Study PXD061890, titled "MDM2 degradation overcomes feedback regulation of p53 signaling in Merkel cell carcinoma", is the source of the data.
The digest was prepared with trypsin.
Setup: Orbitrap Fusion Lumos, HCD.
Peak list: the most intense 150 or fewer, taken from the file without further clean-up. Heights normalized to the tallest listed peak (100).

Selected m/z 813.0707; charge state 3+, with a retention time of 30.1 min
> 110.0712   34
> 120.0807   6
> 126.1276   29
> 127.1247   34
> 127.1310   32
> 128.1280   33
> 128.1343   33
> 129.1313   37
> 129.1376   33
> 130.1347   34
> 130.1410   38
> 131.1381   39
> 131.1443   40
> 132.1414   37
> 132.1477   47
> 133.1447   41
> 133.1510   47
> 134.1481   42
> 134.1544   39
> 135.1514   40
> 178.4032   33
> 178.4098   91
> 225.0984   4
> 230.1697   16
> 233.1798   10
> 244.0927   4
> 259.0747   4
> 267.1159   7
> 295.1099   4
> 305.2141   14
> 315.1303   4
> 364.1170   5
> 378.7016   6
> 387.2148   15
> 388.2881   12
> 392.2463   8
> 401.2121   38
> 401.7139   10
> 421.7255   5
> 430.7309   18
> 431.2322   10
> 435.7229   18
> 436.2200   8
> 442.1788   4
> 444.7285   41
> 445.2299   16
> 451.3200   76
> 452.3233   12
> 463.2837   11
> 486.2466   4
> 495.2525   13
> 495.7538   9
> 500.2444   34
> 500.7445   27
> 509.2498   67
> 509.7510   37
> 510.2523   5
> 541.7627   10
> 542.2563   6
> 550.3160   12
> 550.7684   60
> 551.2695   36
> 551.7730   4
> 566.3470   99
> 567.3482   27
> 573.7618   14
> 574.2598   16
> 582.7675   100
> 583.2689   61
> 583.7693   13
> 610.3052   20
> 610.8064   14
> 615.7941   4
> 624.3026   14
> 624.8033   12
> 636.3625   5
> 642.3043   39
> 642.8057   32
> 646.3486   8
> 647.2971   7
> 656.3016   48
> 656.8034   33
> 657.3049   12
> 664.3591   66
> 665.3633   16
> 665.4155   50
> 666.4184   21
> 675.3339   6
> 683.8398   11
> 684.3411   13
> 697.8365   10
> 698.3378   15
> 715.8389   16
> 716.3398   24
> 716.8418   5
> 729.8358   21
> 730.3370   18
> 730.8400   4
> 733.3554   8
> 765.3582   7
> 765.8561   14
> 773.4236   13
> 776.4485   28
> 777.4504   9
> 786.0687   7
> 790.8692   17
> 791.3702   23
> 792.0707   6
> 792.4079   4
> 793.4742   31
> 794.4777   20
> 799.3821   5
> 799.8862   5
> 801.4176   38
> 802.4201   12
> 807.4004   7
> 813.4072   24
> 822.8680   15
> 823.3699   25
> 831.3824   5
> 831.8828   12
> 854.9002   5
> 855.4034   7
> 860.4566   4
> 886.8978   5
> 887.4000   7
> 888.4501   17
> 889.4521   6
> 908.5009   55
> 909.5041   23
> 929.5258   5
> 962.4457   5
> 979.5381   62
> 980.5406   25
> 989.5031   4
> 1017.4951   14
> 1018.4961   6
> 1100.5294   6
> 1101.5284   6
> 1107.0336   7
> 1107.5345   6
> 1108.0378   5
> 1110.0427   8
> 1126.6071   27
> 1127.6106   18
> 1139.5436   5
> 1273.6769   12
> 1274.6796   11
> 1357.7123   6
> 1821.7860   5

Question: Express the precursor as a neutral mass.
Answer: In daltons, 2436.190, from (m/z − 1.00728) × 3.

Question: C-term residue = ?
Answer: Lysine, i.e. K.

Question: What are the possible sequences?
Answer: [TMTpro]-SASNHSEM[Oxidation]FFADQVDK[TMTpro] (99%)

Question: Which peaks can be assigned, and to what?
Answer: 451.3200: y1 | 566.3470: y2 | 665.4155: y3 | 793.4742: y4 | 908.5009: y5 | 979.5381: y6 | 1126.6071: y7 | 1273.6769: y8 | 392.2463: b1 | 463.2837: b2 | 550.3160: b3 | 664.3591: b4 | 801.4176: b5 | 401.2121: b5++ | 888.4501: b6 | 444.7285: b6++ | 1017.4951: b7 | 509.2498: b7++ | 582.7675: b8++ | 656.3016: b9++ | 729.8358: b10++ | 765.3582: b11++ | 822.8680: b12++ | 886.8978: b13++ | 776.4485: y4-NH3 | 646.3486: b4-H2O | 435.7229: b6-H2O++ | 500.2444: b7-H2O++ | 1100.5294: b8-CH4SO | 573.7618: b8-H2O++ | 574.2598: b8-NH3++ | 647.2971: b9-H2O++ | 636.3625: a4 | 773.4236: a5 | 860.4566: a6 | 989.5031: a7 | 807.4004: parent-NH3+++ | 225.0984: int. HS | 244.0927: int. DQ | 267.1159: int. M[Oxidation]F-CO | 295.1099: int. M[Oxidation]F | 315.1303: int. ADQ | 364.1170: int. SEM[Oxidation] | 442.1788: int. M[Oxidation]FF | 110.0712: imm. H | 120.0807: imm. F | 305.2141: intact tag | 126.1276: tag reporter | 127.1247: tag reporter | 127.1310: tag reporter | 128.1280: tag reporter | 128.1343: tag reporter | 129.1313: tag reporter | 129.1376: tag reporter | 130.1347: tag reporter | 130.1410: tag reporter | 131.1381: tag reporter | 131.1443: tag reporter | 132.1414: tag reporter | 132.1477: tag reporter | 133.1447: tag reporter | 133.1510: tag reporter | 134.1481: tag reporter | 134.1544: tag reporter | 135.1514: tag reporter | 401.7139: b5++ isotope | 445.2299: b6++ isotope | 452.3233: y1 isotope | 500.7445: b7-H2O++ isotope | 509.7510: b7++ isotope | 510.2523: b7++ 2nd isotope | 567.3482: y2 isotope | 583.2689: b8++ isotope | 583.7693: b8++ 2nd isotope | 656.8034: b9++ isotope | 657.3049: b9++ 2nd isotope | 665.3633: b4 isotope | 666.4184: y3 isotope | 730.3370: b10++ isotope | 730.8400: b10++ 2nd isotope | 777.4504: y4-NH3 isotope | 794.4777: y4 isotope | 802.4201: b5 isotope | 823.3699: b12++ isotope | 887.4000: b13++ isotope | 889.4521: b6 isotope | 909.5041: y5 isotope | 980.5406: y6 isotope | 1018.4961: b7 isotope | 1101.5284: b8-CH4SO isotope | 1127.6106: y7 isotope | 1274.6796: y8 isotope